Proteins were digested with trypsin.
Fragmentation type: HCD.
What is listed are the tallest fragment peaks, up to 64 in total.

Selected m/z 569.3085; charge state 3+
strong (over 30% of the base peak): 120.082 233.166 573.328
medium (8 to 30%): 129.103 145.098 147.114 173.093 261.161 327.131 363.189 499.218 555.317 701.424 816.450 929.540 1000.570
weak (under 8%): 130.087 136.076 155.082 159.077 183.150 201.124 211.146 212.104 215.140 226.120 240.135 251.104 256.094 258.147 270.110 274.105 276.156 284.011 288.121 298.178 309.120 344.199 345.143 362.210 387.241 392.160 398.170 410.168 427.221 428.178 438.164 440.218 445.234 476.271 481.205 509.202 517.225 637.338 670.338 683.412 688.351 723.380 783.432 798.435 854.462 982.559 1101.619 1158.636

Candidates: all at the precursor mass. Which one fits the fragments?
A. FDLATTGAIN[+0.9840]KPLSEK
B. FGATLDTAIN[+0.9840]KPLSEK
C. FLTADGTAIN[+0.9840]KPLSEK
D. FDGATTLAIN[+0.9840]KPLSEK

C.

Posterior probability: 99%
Peak identities: y1 147.114; y2 276.156; y3 363.189; y4 476.271; y5 573.328; y6 701.424; y7 816.450; y8 929.540; y9 1000.570; y10 1101.619; y11 1158.636; y12^2 637.338; y14^2 723.380; b2 261.161; b3 362.210; y1-H2O 129.103; y1-NH3 130.087; y2-H2O 258.147; y3-H2O^2 173.093; y5-H2O 555.317; y6-H2O 683.412; y7-H2O 798.435; y9-H2O 982.559; b3-H2O 344.199; a2 233.166; int. GT 159.077; int. PL-CO 183.150; int. LS 201.124; int. PL 211.146; int. LT 215.140; int. DGT-H2O 256.094; int. TAD-H2O 270.110; int. DGT 274.105; int. TAD 288.121; int. PLS 298.178; int. TADG 345.143; int. PLSE 427.221; imm(F) 120.082